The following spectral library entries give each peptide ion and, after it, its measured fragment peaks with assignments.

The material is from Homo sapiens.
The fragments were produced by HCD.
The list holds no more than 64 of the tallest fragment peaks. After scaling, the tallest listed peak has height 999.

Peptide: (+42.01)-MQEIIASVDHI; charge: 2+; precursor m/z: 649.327
	302.117[999] [b2]
	431.159[994] [b3]
	258.109[918] [int(QE)]
	269.161[580] [y2]
	384.187[537] [y3]
	754.410[533] [y7]
	641.325[456] [y6]
	175.119[417]
	174.058[415] [b1]
	570.288[407] [y5]
	559.296[406]
	488.258[403]
	317.165[328]
	146.064[258] [a1]
	867.496[246] [y8]
	801.420[224]
	623.313[222] [y6-H2O]
	253.093[219] [int(DH)]
	544.245[212] [b4]
	241.081[195]
	243.134[188] [int(EI)]
	240.098[184] [int(QE-H2O)]
	672.377[180]
	736.396[171] [y7-H2O]
	120.081[165]
	482.235[155]
	366.177[148] [y3-H2O]
	214.118[146]
	595.319[146]
	914.508[146]
	1166.557[144] [b10]
	996.540[126] [y9]
	510.232[119]
	213.160[117]
	230.114[115] [int(QE-CO)]
	136.076[108]
	439.194[106] [int(SVDH)]
	185.165[103]
	147.113[95]
	158.093[93]
	129.102[93]
	483.255[81] [y4]
	345.160[81]
	552.278[80] [y5-H2O]
	553.796[77] [y10-H2O²⁺]
	820.409[77]
	243.109[77]
	431.233[75]
	465.246[74] [y4-H2O]
	544.791[72]
	132.102[72] [y1]
	505.265[72]
	471.232[71]
	269.124[71]
	457.203[70]
	583.731[69]
	201.087[65]
	492.218[64]
	487.012[62]
	287.136[60]
	361.186[60]
	415.217[59]
	251.150[58] [y2-H2O]
	414.134[53] [b3-NH3]
Conf.: 0.99

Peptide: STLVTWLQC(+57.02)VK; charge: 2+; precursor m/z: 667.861
	934.482[999] [y7]
	284.160[940] [b3-H2O]
	833.432[395] [y6]
	302.171[358] [b3]
	647.354[354] [y5]
	1033.548[334] [y8]
	406.212[300] [y3]
	534.271[281] [y4]
	120.081[253]
	147.113[248] [y1]
	189.087[233] [b2]
	110.072[207]
	185.165[187] [int(LV-CO)]
	129.102[185] [y1-H2O]
	171.076[158] [b2-H2O]
	130.086[156] [y1-NH3]
	506.257[152]
	359.029[150]
	304.104[147]
	517.243[130] [y4-NH3]
	288.134[118] [int(TW)]
	161.092[108] [a2]
	159.092[106] [Imm-W]
	201.124[97] [int(VT)]
	516.257[96] [y4-H2O]
	932.556[91]
	213.160[90] [int(LV)]
	136.076[86]
	1146.637[86] [y9]
	116.071[82]
	401.243[76] [b4]
	143.082[75]
	403.173[73]
	172.071[72]
	819.473[72]
	592.280[70]
	686.444[64]
	246.156[64]
	573.363[62]
	314.208[60] [int(TLV)]
	101.071[60] [Imm-Q]
	215.139[59] [int(TL)]
	218.150[58]
	260.139[58] [int(TW-CO)]
	758.878[58]
	506.590[57]
	602.771[57]
	197.128[55] [int(TL-H2O)]
	592.625[54]
	373.245[51] [a4]
	175.119[51]
	659.332[51]
	402.180[46] [int(LQC(+57.02))]
	323.135[46]
	187.144[45] [int(TL-CO)]
	577.280[45]
	256.165[42]
	243.134[42]
	428.229[41] [int(WLQ)]
	331.234[40]
	502.286[40] [b5]
	879.445[40]
	944.514[40]
	593.770[39]
Conf.: 0.99

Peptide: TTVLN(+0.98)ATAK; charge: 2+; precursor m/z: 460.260
	717.421[999] [y7]
	618.351[842] [y6]
	175.109[525] [a2]
	130.088[458] [y1-NH3]
	203.105[381] [b2]
	505.266[376] [y5]
	185.094[257] [b2-H2O]
	284.163[224] [b3-H2O]
	691.366[211]
	390.239[202] [y4]
	157.098[196]
	199.182[168]
	429.243[148]
	197.130[147]
	129.104[133] [y1-H2O]
	173.130[129]
	818.466[115] [y8]
	218.152[111] [y2]
	319.200[105] [y3]
	239.096[101]
	225.045[100]
	299.062[99]
	147.114[96] [y1]
	167.057[78]
	174.068[77]
	185.166[73]
	212.141[72]
	201.125[71] [y2-NH3]
	215.141[63]
	644.343[63]
	639.321[62]
	251.104[58]
	136.077[57]
	112.077[55]
	383.195[53]
	592.830[52]
	699.412[48] [y7-H2O]
	341.148[48]
	240.136[47]
	482.266[47]
	270.111[46] [int(N(+0.98)AT-H2O)]
	159.078[32]
	129.067[32]
	484.231[31]
	372.226[31] [y4-H2O]
	200.141[31] [y2-H2O]
	600.342[30] [y6-H2O]
	675.351[29]
	288.122[29] [int(N(+0.98)AT)]
	673.367[27]
	604.619[26]
	369.180[25]
	453.713[25]
	804.459[24]
	181.062[24]
	561.266[24]
	529.316[23]
	149.046[23]
	199.073[23]
	120.082[22]
	175.124[22]
	690.349[21]
	562.258[21]
	604.955[21]
Conf.: 0.90

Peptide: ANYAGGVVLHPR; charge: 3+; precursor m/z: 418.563
	522.316[999] [y4]
	621.384[879] [y5]
	186.087[822] [b2]
	272.172[799] [y2]
	409.231[785] [y3]
	136.076[554] [Imm-Y]
	169.061[451] [b2-NH3]
	304.129[450]
	375.166[443]
	207.113[382] [int(YA-CO)]
	834.493[359] [y8]
	214.119[320] [int(GGV)]
	141.066[306]
	349.151[259] [b3]
	149.023[255]
	725.396[223]
	129.102[201]
	330.145[199]
	285.156[187] [int(AGGV)]
	175.119[185] [y1]
	257.161[183]
	201.123[161]
	651.336[161]
	313.187[160] [int(GGVV)]
	235.107[157] [int(YA)]
	229.118[131]
	316.114[131]
	183.113[126]
	110.072[114] [Imm-H]
	285.192[112]
	453.269[108] [y9²⁺]
	563.330[106]
	245.076[105]
	420.226[100]
	250.119[100]
	332.123[99] [b3-NH3]
	525.315[90]
	538.250[90]
	294.182[84]
	143.118[84]
	654.354[83]
	905.529[80] [y9]
	634.368[77]
	158.092[77] [a2]
	152.035[74]
	311.197[70] [y5²⁺]
	201.087[67]
	777.470[67] [y7]
	251.150[66] [int(LH)]
	384.225[66]
	534.800[66] [y10²⁺]
	720.456[64] [y6]
	824.467[62]
	120.081[61]
	187.073[58]
	403.154[57]
	186.122[56]
	187.088[56]
	398.280[55]
	448.214[55]
	147.113[52]
	217.082[52]
	171.113[52]
	204.134[51]
Conf.: 0.99

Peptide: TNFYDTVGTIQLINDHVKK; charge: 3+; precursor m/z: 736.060
	216.100[999] [b2]
	840.973[516] [y15²⁺]
	922.512[415] [y16²⁺]
	683.407[371] [y12²⁺]
	853.497[340] [y7]
	318.148[322]
	740.414[318] [y6]
	1094.648[316] [y9]
	1365.787[313] [y12]
	136.077[307] [Imm-Y]
	363.171[295] [b3]
	996.041[280] [y17²⁺]
	966.585[280] [y8]
	783.469[258] [y14²⁺]
	120.082[225] [Imm-F]
	511.343[207] [y4]
	1207.726[178] [y10]
	275.210[133] [y2]
	129.068[130]
	481.213[116]
	199.073[114] [b2-NH3]
	283.146[98]
	987.034[92] [y17-H2O²⁺]
	2178.646[87]
	579.289[86]
	732.936[86] [y13²⁺]
	832.469[86] [y15-NH3²⁺]
	380.153[82]
	1057.896[79]
	1045.927[77]
	1348.808[74]
	1077.630[73] [y9-NH3]
	529.964[73]
	899.684[70]
	426.167[69] [int(FYD)]
	762.627[68]
	509.209[67] [b4-NH3]
	129.103[67] [y1-H2O]
	171.078[65]
	242.153[62] [int(IQ)]
	339.134[55]
	198.089[53] [b2-H2O]
	251.103[53]
	289.928[52]
	215.012[52]
	246.369[50]
	186.783[49]
	201.126[49] [int(TV)]
	172.075[46]
	167.141[45]
	141.839[34]
Conf.: 0.99